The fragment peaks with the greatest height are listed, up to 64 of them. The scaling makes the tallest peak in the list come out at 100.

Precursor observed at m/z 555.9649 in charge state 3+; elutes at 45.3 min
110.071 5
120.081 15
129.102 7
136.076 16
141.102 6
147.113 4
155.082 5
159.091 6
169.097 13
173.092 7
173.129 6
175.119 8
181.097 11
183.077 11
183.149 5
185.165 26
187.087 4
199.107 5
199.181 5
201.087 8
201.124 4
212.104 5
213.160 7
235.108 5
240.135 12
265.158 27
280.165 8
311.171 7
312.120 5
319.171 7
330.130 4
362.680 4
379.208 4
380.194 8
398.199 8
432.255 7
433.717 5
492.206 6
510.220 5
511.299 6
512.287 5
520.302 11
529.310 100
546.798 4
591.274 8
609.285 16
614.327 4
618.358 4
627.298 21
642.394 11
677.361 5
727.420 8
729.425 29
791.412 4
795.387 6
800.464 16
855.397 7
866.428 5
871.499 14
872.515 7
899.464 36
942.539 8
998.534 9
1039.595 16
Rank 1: EAEPTVPAAASLPLGSR
Confidence in the match: 0.99
Calculated monoisotopic mass: 1664.8733 Da
Mass error: -0.3 ppm
Cleavages seen: 12 of 16
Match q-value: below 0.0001
Source protein: 2',3'-cyclic-nucleotide 3'-phosphodiesterase (cnp, A0A8D3A4N8)
Residues: 658-674
Protein's organism: Scophthalmus maximus
Assigned peaks:
110.071 5 unassigned
120.081 15 unassigned
129.102 7 unassigned
136.076 16 unassigned
141.102 6 PA-CO internal
147.113 4 unassigned
155.082 5 unassigned
159.091 6 unassigned
169.097 13 PA internal
173.092 7 a2
173.129 6 TV-CO internal
175.119 8 y1
181.097 11 PT-H2O internal
183.077 11 b2-H2O
183.149 5 unassigned
185.165 26 unassigned
187.087 4 unassigned
199.107 5 PT internal
199.181 5 unassigned
201.087 8 b2
201.124 4 TV internal
212.104 5 unassigned
213.160 7 unassigned
235.108 5 unassigned
240.135 12 PAA internal
265.158 27 y5++
280.165 8 unassigned
311.171 7 PAAA internal
312.120 5 b3-H2O
319.171 7 y3
330.130 4 b3
362.680 4 unassigned
379.208 4 unassigned
380.194 8 unassigned
398.199 8 unassigned
432.255 7 y4
433.717 5 unassigned
492.206 6 unassigned
510.220 5 b5-H2O
511.299 6 y5-H2O
512.287 5 y5-NH3
520.302 11 y11++
529.310 100 y5
546.798 4 unassigned
591.274 8 unassigned
609.285 16 b6-H2O
614.327 4 unassigned
618.358 4 unassigned
627.298 21 b6
642.394 11 y6
677.361 5 unassigned
727.420 8 unassigned
729.425 29 y7
791.412 4 unassigned
795.387 6 b8
800.464 16 y8
855.397 7 unassigned
866.428 5 b9
871.499 14 y9
872.515 7 unassigned
899.464 36 unassigned
942.539 8 y10
998.534 9 unassigned
1039.595 16 y11

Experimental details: Organism of origin: Scophthalmus maximus. Sample details: material: liver lipid droplets; time: 48 hours post-injection; treatment: PBS injection (control). The peptides come from proteins digested with trypsin. Which instrument and fragmentation? Q Exactive HF and HCD.